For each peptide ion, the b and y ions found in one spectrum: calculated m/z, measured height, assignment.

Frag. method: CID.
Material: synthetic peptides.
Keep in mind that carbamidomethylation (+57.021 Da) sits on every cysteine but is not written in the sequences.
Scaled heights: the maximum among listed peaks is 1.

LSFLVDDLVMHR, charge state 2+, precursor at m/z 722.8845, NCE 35
BEGIN PEAKS
201.123|0.001 b2
312.178|0.088 y2
348.192|0.187 b3
443.216|0.348 y7^2
443.218|0.348 y3
461.276|0.095 b4
492.750|0.068 y8^2
542.287|0.287 y4
549.292|0.146 y9^2
560.344|0.072 b5
622.826|0.475 y10^2
635.829|0.003 b11^2
655.371|0.259 y5
666.342|0.221 y11^2
675.371|0.068 b6
770.398|0.356 y6
790.398|0.071 b7
885.425|1.000 y7
903.482|0.053 b8
984.493|0.764 y8
1002.551|0.054 b9
1097.577|0.147 y9
1133.591|0.020 b10
1244.646|0.037 y10
1270.650|0.072 b11
1331.678|0.006 y11
END PEAKS

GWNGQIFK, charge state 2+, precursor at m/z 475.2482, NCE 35
BEGIN PEAKS
147.113|0.046 y1
244.108|0.496 b2
268.166|0.001 y4^2
294.181|0.161 y2
353.698|0.014 y6^2
358.151|0.057 b3
407.265|0.064 y3
415.172|0.025 b4
446.737|0.037 y7^2
535.324|0.027 y4
543.231|0.024 b5
592.345|0.295 y5
656.315|0.099 b6
706.388|1.000 y6
803.383|0.143 b7
END PEAKS

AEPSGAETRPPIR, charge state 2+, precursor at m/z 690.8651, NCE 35
BEGIN PEAKS
201.087|0.002 b2
288.203|0.005 y2
298.140|0.002 b3
370.232|0.062 y6^2
385.172|0.005 b4
385.256|0.005 y3
434.754|0.003 y7^2
442.193|0.025 b5
450.215|0.001 b9^2
470.272|0.006 y8^2
482.309|0.166 y4
498.741|0.018 b10^2
498.783|0.018 y9^2
513.230|0.008 b6
542.299|0.005 y10^2
547.267|0.004 b11^2
590.825|1.000 y11^2
638.410|0.009 y5
642.273|0.020 b7
655.347|0.014 y12^2
739.457|0.059 y6
743.321|0.004 b8
868.500|0.006 y7
899.422|0.091 b9
939.537|0.004 y8
996.474|0.006 b10
996.559|0.006 y9
1083.591|0.005 y10
1093.527|0.001 b11
1180.643|0.009 y11
1206.611|0.056 b12
1309.686|0.001 y12
END PEAKS

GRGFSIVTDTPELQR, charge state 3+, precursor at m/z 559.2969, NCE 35
BEGIN PEAKS
175.119|0.018 y1
209.614|0.003 b4^2
214.130|0.028 b2
253.130|0.001 b5^2
303.178|0.048 y2
309.672|0.004 b6^2
321.682|0.295 y5^2
359.206|0.157 b7^2
372.206|0.082 y6^2
409.730|0.203 b8^2
416.262|0.031 y3
418.220|0.014 b4
429.719|0.031 y7^2
467.243|0.240 b9^2
480.243|0.247 y8^2
505.252|0.014 b5
517.767|1.000 b10^2
529.777|0.061 y9^2
545.304|0.077 y4
586.320|0.013 y10^2
618.336|0.155 b6
630.815|0.024 b12^2
642.357|0.651 y5
687.357|0.062 b13^2
703.370|0.005 y12^2
717.404|0.649 b7
731.880|0.003 y13^2
743.405|0.132 y6
751.386|0.081 b14^2
818.452|0.059 b8
858.432|0.098 y7
933.479|0.030 b9
959.479|0.106 y8
1034.526|0.099 b10
1058.548|0.002 y9
END PEAKS

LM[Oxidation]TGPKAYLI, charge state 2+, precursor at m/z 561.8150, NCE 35
BEGIN PEAKS
245.186|0.150 y2
261.127|0.122 b2
304.194|0.002 y5^2
358.194|0.005 b7^2
362.174|0.061 b3
381.231|0.002 y7^2
408.249|0.026 y3
419.196|0.045 b4
431.755|0.030 y8^2
439.726|0.114 b8^2
479.286|0.016 y4
496.268|1.000 b9^2
505.273|0.046 y9^2
516.249|0.026 b5
607.381|0.005 y5
644.344|0.058 b6
704.434|0.074 y6
715.381|0.056 b7
761.456|0.099 y7
862.503|0.362 y8
878.444|0.373 b8
991.528|0.466 b9
1009.539|0.016 y9
END PEAKS